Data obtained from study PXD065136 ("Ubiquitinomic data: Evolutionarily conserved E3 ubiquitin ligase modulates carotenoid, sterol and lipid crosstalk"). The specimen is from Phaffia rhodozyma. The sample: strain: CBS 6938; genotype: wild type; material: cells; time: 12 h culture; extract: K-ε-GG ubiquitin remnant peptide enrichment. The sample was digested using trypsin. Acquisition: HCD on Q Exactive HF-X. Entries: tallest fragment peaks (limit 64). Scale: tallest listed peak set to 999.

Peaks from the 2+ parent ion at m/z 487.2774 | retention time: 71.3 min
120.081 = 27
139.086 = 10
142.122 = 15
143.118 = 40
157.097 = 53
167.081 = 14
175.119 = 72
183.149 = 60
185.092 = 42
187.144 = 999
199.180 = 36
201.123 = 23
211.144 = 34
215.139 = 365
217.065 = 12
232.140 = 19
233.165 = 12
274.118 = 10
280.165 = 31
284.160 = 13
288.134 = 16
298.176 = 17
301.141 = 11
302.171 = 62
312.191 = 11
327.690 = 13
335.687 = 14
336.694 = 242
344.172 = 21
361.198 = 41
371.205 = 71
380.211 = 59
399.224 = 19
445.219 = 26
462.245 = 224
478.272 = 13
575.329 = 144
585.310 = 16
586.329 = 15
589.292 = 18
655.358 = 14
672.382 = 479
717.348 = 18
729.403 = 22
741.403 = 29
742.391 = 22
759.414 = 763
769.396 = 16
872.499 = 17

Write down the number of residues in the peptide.
8 residues long.

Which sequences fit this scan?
{"TLSPITWR": "very high, 99%"}

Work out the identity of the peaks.
m/z 187.144: a2
m/z 759.414: y6
m/z 672.382: y5
m/z 215.139: b2
m/z 336.694: y5²⁺
m/z 462.245: y3
m/z 575.329: y4
m/z 175.119: y1
m/z 371.205: y6-H2O²⁺
m/z 302.171: b3
m/z 183.149: PI-CO internal
m/z 380.211: y6²⁺
m/z 157.097: SP-CO internal
m/z 185.092: SP internal
m/z 361.198: y2
m/z 211.144: PI internal
m/z 280.165: LSP-H2O internal
m/z 741.403: y6-H2O
m/z 445.219: y3-NH3
m/z 201.123: LS internal
m/z 742.391: y6-NH3
m/z 344.172: y2-NH3
m/z 399.224: b4
m/z 298.176: LSP internal
m/z 872.499: y7
m/z 288.134: TW internal
m/z 655.358: y5-NH3
m/z 167.081: SP-H2O internal
m/z 284.160: b3-H2O
m/z 478.272: prec-H2O²⁺
m/z 327.690: y5-H2O²⁺
m/z 312.191: PIT internal

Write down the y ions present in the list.
y1, y2, y3, y4, y5, y6 and y7.

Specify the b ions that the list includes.
b2, b3 and b4.

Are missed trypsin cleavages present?
No site was missed.